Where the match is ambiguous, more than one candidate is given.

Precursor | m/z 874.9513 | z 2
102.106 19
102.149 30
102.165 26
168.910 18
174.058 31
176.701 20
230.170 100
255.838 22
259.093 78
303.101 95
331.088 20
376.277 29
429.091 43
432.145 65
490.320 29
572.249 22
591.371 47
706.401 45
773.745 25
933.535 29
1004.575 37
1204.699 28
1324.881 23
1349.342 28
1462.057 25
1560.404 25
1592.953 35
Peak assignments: b1 at 174.058; whole tag at 230.170; int(EE) at 259.093; b2 at 303.101; y1 at 376.277; b3 at 432.145; y2 at 490.320; y3 at 591.371; y4 at 706.401; y6 at 933.535; y7 at 1004.575
Peptide: (ac)-MEEISLANLDTNK(tmt) (confident, 99%)
Modifications: acetylation on the N-terminus and a TMT 6/10/11-plex tag on K13 | Bond coverage: 9 of 12 | Source protein: Ataxin 7-like 3B (Atxn7l3b, A0ABK0L834) | Measured neutral mass: 1747.888 Da

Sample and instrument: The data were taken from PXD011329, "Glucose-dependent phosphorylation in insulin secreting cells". This sample is of Rattus norvegicus origin. The sample: strain: INS-1E; material: cell lysate; medium: Krebs-Ringer bicarbonate HEPES buffer; multiplexed conditions: high glucose 16.7 mM and low glucose 2.5 mM at 5, 30 and 60 min. Digestion enzyme: trypsin. Note that the instrument was LTQ Orbitrap Elite.